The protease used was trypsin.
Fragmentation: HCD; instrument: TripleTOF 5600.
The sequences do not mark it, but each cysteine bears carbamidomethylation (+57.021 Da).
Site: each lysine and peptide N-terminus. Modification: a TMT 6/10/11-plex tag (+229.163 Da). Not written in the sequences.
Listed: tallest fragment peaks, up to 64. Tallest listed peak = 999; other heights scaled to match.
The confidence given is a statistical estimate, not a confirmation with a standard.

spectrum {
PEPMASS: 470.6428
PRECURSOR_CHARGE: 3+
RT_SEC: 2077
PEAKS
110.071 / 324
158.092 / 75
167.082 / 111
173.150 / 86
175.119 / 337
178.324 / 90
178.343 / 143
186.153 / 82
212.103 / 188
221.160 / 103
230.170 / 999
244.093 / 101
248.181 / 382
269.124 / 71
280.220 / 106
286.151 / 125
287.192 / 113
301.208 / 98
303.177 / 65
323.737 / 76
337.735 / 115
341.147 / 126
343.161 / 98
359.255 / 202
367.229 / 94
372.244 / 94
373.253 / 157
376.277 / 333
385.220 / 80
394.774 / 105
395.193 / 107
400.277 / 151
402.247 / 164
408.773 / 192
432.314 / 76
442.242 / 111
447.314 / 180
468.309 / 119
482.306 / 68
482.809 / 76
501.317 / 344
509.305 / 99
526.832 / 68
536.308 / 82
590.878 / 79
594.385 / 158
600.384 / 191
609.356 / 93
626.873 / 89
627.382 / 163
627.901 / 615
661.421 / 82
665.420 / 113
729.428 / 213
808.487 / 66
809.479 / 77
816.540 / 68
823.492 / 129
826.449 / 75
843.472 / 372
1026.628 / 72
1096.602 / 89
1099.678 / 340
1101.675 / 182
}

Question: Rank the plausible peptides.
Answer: KSAAFAK
ID confidence: confident, 99%

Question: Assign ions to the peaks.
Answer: {"376.28": "y1+", "447.31": "y2+", "594.39": "y3+", "665.42": "y4+", "823.49": "y6+", "337.74": "b2++", "373.25": "b3++", "816.54": "b4+", "408.77": "b4++", "482.31": "b5++", "230.17": "tag ion", "482.81": "b5++ 13C"}

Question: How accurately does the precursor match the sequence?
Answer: The deviation from the calculated m/z of 470.6410 is +3.9 ppm.